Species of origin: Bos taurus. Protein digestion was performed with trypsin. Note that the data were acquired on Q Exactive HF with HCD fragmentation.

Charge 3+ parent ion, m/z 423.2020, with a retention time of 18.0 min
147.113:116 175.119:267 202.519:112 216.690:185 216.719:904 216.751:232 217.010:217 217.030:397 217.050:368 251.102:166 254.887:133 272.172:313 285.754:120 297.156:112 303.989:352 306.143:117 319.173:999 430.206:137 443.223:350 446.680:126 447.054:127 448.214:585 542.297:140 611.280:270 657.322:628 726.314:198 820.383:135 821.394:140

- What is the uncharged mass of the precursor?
  The calculation (m/z − 1.00728) × 3 returns 1266.584 Da.

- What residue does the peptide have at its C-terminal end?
  Arginine (R).

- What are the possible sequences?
  KGQEVDYEGSR (confident, 99%)

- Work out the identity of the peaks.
  175.12 (y1), 319.17 (y3), 448.21 (y4), 611.28 (y5), 306.14 (y5^2+), 726.31 (y6), 443.22 (b4), 542.30 (b5), 657.32 (b6), 820.38 (b7), 430.21 (y4-18), 297.16 (b3-17), 821.39 (b7 isotope)

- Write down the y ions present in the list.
  y1, y3, y4, y5 and y6.

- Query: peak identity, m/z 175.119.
  mz=175.119; ion=y1; description=the last residue (R), charge 1+